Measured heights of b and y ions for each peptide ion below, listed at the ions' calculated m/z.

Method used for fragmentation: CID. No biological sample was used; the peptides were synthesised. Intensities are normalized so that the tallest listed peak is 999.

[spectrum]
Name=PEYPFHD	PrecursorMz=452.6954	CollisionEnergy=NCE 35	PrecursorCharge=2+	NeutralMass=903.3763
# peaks
    227.103; 460 (b2+)
    271.104; 110 (y2+)
    339.648; 100 (y5++)
    386.177; 529 (b6++)
    390.166; 320 (b3+)
    404.169; 40 (y6++)
    418.172; 70 (y3+)
    487.219; 20 (b4+)
    515.225; 380 (y4+)
    634.287; 210 (b5+)
    678.288; 999 (y5+)
    807.331; 150 (y6+)

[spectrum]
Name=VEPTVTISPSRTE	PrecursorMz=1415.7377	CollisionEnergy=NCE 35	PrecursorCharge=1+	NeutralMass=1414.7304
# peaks
    589.294; 20 (y5+)
    676.326; 20 (y6+)
    789.410; 20 (y7+)
    890.458; 20 (y8+)
    989.526; 20 (y9+)
    1167.637; 50 (b11+)
    1187.627; 999 (y11+)
    1268.684; 40 (b12+)

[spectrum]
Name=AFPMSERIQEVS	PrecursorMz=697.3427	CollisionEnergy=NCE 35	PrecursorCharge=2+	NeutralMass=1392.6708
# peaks
    316.166; 20 (b3+)
    334.161; 30 (y3+)
    366.206; 10 (y6++)
    447.206; 20 (b4+)
    462.219; 30 (y4+)
    530.766; 30 (b9++)
    539.763; 10 (y9++)
    575.304; 20 (y5+)
    588.290; 999 (y10++)
    595.287; 480 (b10++)
    644.821; 859 (b11++)
    661.824; 50 (y11++)
    663.281; 30 (b6+)
    731.405; 30 (y6+)
    819.382; 20 (b7+)
    932.466; 80 (b8+)
    947.479; 30 (y8+)
    1060.524; 100 (b9+)
    1078.520; 10 (y9+)
    1175.573; 40 (y10+)
    1189.567; 70 (b10+)